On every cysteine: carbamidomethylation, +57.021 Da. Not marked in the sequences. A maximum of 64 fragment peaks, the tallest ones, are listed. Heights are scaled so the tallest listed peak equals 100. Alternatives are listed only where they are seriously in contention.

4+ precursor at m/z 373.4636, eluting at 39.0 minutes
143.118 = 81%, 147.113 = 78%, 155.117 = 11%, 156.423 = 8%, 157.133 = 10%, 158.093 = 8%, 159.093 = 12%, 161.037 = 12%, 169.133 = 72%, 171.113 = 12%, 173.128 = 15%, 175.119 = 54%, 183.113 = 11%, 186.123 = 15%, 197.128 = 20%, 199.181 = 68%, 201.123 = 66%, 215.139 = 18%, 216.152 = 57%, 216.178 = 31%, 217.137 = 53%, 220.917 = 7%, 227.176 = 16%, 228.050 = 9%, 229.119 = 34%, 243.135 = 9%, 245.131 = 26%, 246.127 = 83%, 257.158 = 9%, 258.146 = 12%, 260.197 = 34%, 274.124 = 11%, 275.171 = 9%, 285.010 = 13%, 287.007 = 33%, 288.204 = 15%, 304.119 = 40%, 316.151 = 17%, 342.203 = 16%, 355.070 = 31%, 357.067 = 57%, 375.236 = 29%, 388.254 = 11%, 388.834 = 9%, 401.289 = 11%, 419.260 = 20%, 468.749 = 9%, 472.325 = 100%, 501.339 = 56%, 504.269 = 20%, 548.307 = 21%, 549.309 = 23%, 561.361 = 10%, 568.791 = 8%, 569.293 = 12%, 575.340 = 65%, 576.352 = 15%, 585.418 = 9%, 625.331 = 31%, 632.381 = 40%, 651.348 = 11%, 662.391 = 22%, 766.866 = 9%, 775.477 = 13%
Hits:
1. IKLEAERFESLR (90%)
Mods: none; Chemical formula: C66H111N19O20; Monoisotopic mass: 1489.8253 Da; Protein: Serine--tRNA ligase, cytoplasmic (SARS1, Q9GMB8); Position in protein: 122-133; Organism: Bos taurus; Neutral mass: 1489.825 Da; Residues whose order the peaks leave open: I1-K2, E4-A5, E6-R7, F8-E9
Annotated peaks: y1 at 175.119; y2 at 288.204; y3 at 375.236; y5 at 651.348; y7²⁺ at 468.749; y9²⁺ at 568.791; y10²⁺ at 625.331; y1-NH3 at 158.093; b3-H2O²⁺ at 169.133

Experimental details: Organism of origin: Bos taurus. Recorded for this sample: material: anterior pituitary; time: 21 weeks of age. The digesting enzyme was trypsin. Which instrument and fragmentation? Q Exactive HF and HCD.